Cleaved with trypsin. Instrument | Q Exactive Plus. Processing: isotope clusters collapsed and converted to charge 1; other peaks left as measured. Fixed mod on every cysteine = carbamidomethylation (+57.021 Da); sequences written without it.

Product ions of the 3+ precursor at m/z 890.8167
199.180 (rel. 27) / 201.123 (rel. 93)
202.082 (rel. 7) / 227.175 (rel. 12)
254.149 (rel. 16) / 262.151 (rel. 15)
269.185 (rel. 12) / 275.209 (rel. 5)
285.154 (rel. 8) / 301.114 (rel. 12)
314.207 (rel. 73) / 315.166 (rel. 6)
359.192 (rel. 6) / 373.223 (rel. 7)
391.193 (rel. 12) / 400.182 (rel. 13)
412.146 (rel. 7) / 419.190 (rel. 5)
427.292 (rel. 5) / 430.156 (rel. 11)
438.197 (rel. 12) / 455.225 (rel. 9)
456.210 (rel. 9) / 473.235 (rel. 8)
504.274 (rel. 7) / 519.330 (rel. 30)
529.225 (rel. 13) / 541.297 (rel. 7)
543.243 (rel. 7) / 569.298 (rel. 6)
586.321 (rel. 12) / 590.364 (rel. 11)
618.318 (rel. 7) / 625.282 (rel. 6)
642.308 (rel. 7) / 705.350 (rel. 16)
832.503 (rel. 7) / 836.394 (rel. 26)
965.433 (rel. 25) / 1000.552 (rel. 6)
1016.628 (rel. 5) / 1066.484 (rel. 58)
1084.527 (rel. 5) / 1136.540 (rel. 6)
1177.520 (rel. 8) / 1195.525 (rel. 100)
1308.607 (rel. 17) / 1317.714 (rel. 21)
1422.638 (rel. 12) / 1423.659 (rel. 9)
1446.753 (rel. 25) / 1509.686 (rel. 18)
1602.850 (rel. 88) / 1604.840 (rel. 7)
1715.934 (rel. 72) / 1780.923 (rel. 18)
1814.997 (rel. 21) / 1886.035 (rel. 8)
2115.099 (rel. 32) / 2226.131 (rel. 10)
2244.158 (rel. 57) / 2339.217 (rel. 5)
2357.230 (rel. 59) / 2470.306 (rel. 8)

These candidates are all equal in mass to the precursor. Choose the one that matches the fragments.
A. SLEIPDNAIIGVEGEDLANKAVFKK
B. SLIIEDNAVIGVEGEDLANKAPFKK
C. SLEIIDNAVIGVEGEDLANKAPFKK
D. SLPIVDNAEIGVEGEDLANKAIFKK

B, peptide SLIIEDNAVIGVEGEDLANKAPFKK. b and y ions matched: 4 for A, 19 for B, 15 for C and 3 for D.

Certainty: 99%
Ion assignments: {"y2 +KK": 275.209, "y4 +PF": 519.330, "y5 +A": 590.364, "y7 +NK": 832.503, "y9 +LA": 1016.628, "y12 +GED": 1317.714, "y13 +E": 1446.753, "y15 +GV": 1602.850, "y16 +I": 1715.934, "y17 +V": 1814.997, "y18 +A": 1886.035, "y19++ +N": 1000.552, "y20 +D": 2115.099, "y21 +E": 2244.158, "y22 +I": 2357.230, "y23 +I": 2470.306, "b2 +SL": 201.123, "b3 +I": 314.207, "b4 +I": 427.292, "y21-H2O": 2226.131, "y22-H2O": 2339.217, "int LI-CO": 199.180, "int LI": 227.175, "int NAV": 285.154, "int DNA": 301.114, "int PFK": 373.223, "int DNAV": 400.182, "int EDNA": 430.156}